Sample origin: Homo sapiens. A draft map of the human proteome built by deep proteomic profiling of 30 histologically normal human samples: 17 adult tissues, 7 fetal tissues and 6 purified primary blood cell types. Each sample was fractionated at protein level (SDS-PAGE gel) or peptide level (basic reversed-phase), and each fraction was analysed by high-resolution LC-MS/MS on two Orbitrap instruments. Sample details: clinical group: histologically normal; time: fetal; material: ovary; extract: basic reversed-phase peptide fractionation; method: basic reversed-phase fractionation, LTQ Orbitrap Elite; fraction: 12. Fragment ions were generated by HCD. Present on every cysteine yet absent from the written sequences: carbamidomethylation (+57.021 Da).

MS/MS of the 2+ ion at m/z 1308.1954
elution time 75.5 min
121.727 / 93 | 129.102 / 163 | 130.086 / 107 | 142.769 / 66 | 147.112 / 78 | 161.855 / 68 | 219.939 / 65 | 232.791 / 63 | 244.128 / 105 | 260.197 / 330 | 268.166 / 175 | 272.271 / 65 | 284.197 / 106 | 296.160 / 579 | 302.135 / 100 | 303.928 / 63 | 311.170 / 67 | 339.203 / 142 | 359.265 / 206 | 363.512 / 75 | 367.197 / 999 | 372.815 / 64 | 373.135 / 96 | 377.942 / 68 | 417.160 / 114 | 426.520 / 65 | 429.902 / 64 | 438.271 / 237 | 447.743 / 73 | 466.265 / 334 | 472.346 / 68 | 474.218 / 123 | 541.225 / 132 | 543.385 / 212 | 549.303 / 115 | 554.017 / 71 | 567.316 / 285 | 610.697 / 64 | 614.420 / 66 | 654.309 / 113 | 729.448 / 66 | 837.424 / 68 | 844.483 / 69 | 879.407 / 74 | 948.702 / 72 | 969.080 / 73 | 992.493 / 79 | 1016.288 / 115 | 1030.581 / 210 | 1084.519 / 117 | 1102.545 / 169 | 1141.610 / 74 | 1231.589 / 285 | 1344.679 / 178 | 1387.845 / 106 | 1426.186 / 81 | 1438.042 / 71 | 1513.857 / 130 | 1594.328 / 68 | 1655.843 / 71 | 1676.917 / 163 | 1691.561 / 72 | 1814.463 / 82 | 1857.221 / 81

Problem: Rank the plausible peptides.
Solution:
1. (-17.03)-QLAAVTEDKYEILQSVDDAAIVIK (confidence 99%)

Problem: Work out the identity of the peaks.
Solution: 147.112 y1; 260.197 y2; 359.265 y3; 472.346 y4; 543.385 y5; 614.420 y6; 729.448 y7; 844.483 y8; 1030.581 y10; 1513.857 y14; 1676.917 y15; 296.160 b3; 367.197 b4; 466.265 b5; 567.316 b6; 1102.545 b10; 1231.589 b11; 1344.679 b12; 129.102 y1-H2O; 130.086 y1-NH3; 1141.610 y11-NH3; 549.303 b6-H2O; 1084.519 b10-H2O; 1655.843 b15-NH3; 992.493 b18-H2O++; 268.166 a3; 339.203 a4; 438.271 a5; 244.128 internal-DK; 284.197 internal-AIV; 302.135 internal-SVD; 373.135 internal-DDAA; 417.160 internal-SVDD; 474.218 internal-TEDK

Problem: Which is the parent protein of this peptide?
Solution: Interleukin enhancer-binding factor 3 (ILF3, Q12906), residues 135 to 158.

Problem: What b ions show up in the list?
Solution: b3, b4, b5, b6, b10, b11 and b12.